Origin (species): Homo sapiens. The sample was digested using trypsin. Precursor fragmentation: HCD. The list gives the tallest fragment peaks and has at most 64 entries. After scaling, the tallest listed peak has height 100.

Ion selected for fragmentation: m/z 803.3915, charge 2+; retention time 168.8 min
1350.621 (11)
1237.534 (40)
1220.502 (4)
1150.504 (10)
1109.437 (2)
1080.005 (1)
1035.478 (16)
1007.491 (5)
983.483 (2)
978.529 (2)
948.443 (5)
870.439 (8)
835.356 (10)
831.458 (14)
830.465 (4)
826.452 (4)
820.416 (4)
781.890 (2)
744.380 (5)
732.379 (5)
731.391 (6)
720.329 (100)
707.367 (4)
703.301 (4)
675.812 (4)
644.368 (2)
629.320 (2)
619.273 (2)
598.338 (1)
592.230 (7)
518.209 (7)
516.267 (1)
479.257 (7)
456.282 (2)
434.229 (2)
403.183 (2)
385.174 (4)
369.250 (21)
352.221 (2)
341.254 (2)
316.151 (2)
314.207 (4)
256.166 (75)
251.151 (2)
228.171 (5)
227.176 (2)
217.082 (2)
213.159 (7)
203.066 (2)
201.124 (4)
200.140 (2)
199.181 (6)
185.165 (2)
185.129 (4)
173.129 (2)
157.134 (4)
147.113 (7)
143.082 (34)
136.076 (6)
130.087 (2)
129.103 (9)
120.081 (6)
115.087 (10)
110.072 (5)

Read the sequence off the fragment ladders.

The precursor at m/z 803.3915 with charge 2+ has a neutral mass of 1604.768 Da.

y series (read from the C-terminus; start 19.018, water plus a proton):
y1 147.113: +128.095 = K
y? 720.329: +573.216 = a gap, left open
y? 835.356: +115.027 = D
y? 948.443: +113.087 = L/I
y? 1035.478: +87.035 = S
y? 1150.504: +115.026 = D
y? 1237.534: +87.030 = S
y? 1350.621: +113.087 = L/I
The last y ion falls 255.15 short of MH+, which corresponds to possibly R + V (order not shown)

Here is the b series, read from the N-terminus and starting from a proton (1.007):
b? 143.082: +142.075 = tentatively A + A
b? 256.166: +113.084 = L/I
b? 369.250: +113.084 = L/I
b? 456.282: +87.032 = S

So far the sequence reads [gap 142.075]LLSDSLD[gap 573.216]K, with masses in place of the unread parts. Mass does not tell L from I, so L stands for either.

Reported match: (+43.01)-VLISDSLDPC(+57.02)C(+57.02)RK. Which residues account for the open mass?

Gap 142.075 -> (+43.01)-V (142.074)
Gap 573.216 -> PC(+57.02)C(+57.02)R (573.215)
Calculated mass 1604.765 Da; observed 1604.768 Da.

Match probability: 99%
Matched peaks: y1 at 147.113, y5 at 720.329, y6 at 835.356, y7 at 948.443, y8 at 1035.478, y9 at 1150.504, y10 at 1237.534, y10++ at 619.273, y11 at 1350.621, y11++ at 675.812, b1 at 143.082, b2 at 256.166, b3 at 369.250, b4 at 456.282, y1-H2O at 129.103, y1-NH3 at 130.087, y5-NH3 at 703.301, y10-NH3 at 1220.502, a1 at 115.087, a2 at 228.171, a3 at 341.254, internal IS-CO at 173.129, internal LI-CO at 199.181, internal IS at 201.124, internal SD at 203.066, internal LI at 227.176, internal LIS at 314.207, internal ISD at 316.151, internal ISDS at 403.183